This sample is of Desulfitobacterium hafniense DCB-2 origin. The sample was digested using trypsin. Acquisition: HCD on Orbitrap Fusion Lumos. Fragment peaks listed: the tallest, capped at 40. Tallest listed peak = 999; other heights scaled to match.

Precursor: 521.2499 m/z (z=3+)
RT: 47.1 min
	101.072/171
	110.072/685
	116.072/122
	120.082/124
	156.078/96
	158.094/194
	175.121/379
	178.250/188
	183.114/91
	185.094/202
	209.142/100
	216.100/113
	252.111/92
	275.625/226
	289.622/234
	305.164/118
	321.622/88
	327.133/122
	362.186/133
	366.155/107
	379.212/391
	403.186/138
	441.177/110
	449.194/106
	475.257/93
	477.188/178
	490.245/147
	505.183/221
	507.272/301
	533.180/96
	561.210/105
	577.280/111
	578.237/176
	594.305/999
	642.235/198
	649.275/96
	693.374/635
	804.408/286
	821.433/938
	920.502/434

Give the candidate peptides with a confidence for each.
M(+15.99)ENNHVQVSQGFR
Match confidence: 0.90
Other possibilities: MENNH(+15.99)VQVSQGFR [0.10]
The fragments leave the site open.

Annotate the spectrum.
101.072 is imm Q, 110.072 is imm H, 120.082 is imm F, 158.094 is y1-NH3+, 175.121 is y1+, 216.100 is int SQ, 252.111 is int NH, 305.164 is y2-NH3+, 321.622 is b5++, 327.133 is b3-CH4SO+, 362.186 is y3-NH3+, 366.155 is int NNH, 379.212 is y3+, 441.177 is b4-CH4SO+, 490.245 is y4-NH3+, 507.272 is y4+, 577.280 is y5-NH3+, 578.237 is b5-CH4SO+, 594.305 is y5+, 642.235 is b5+, 693.374 is y6+, 804.408 is y7-NH3+, 821.433 is y7+, 920.502 is y8+